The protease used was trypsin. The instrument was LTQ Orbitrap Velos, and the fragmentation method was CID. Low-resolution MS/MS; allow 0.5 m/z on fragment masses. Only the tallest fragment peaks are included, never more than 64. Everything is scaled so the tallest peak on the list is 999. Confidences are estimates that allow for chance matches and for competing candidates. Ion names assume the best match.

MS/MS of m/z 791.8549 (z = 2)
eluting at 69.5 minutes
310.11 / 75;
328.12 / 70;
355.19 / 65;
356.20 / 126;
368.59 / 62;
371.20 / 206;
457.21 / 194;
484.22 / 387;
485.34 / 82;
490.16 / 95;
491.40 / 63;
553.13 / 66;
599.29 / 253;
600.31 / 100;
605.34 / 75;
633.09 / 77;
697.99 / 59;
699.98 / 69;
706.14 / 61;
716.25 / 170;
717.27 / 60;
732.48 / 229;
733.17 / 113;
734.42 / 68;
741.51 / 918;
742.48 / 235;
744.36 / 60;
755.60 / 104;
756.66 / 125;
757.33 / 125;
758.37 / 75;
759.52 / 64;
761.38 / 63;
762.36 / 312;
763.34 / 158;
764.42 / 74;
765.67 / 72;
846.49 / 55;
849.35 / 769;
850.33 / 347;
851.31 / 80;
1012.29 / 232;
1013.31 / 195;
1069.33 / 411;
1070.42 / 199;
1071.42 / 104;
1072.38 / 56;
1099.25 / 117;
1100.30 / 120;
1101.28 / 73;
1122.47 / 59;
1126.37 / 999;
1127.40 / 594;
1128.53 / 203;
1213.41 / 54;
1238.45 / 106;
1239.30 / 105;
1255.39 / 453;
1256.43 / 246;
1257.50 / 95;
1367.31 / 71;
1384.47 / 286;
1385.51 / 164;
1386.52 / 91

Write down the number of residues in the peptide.
The peptide is 14 residues long.

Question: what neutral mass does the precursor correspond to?
Using (m/z − 1.00728) × 2, the mass is 1581.695 Da.

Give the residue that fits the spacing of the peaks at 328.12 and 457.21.
The two peaks differ by 129.09; this matches glutamate (E), residue mass 129.04.

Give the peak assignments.
371.20,y(3) +SEK[Label:13C(6)15N(2)]
484.22,y(4) +I
599.29,y(5) +D
762.36,y(6) +Y
849.35,y(7) +S
1012.29,y(8) +Y
1069.33,y(9) +G
1126.37,y(10) +G
1255.39,y(11) +E
1384.47,y(12) +E
741.51,y(13)++ +P
328.12,b(3) +TPE
457.21,b(4) +E
734.42,b(7) +GGY
1099.25,b(10) +SYD
744.36,y(6)-H2O
1238.45,y(11)-NH3
732.48,y(13)-H2O++
310.11,b(3)-H2O
553.13,b(6)-H2O
716.25,b(7)-H2O
485.34,y(4) isotope
600.31,y(5) isotope
717.27,b(7)-H2O isotope
763.34,y(6) isotope
850.33,y(7) isotope
1070.42,y(9) isotope
1127.40,y(10) isotope
1256.43,y(11) isotope
1385.51,y(12) isotope

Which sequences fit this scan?
TPEEGGYSYDISEK[Label:13C(6)15N(2)] 99%

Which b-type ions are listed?
b3, b4, b7 and b10.

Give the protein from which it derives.
Microtubule-associated protein 1B (MAP1B, P46821), residues 1949 to 1962.

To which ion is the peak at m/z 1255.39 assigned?
m/z 1255.39 is assigned as y(11), that is, the last 11 residues (EGGYSYDISEK), charge 1+.